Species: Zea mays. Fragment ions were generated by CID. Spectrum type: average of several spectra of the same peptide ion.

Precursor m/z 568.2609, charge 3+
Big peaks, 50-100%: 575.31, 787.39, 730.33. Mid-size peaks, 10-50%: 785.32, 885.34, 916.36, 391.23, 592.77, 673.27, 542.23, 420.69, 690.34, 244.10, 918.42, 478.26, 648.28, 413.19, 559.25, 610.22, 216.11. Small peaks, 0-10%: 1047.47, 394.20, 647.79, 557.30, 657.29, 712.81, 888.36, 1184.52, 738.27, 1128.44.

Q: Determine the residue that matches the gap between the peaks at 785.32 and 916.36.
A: The peaks are 131.04 apart, matching methionine (M) with residue mass 131.04.

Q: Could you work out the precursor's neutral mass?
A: In daltons, 1701.761, from (m/z − 1.00728) × 3.

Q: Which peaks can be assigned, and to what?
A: {"a2": 216.11, "b2": 244.10, "y3": 391.23, "y7++": 394.20, "int FQH": 413.19, "y4": 478.26, "int FQHE": 542.23, "y5-H2O": 557.30, "y5": 575.31, "y10++": 592.77, "y11-H2O++": 647.79, "y11-NH3++": 648.28, "y6": 690.34, "y12++": 730.33, "b6": 785.32, "y7": 787.39, "a7": 888.36, "b7": 916.36, "y8": 918.42, "y9": 1047.47, "b9": 1128.44, "y10": 1184.52}

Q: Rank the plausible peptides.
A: GWFQHEMPDPSPFK
Estimated confidence: high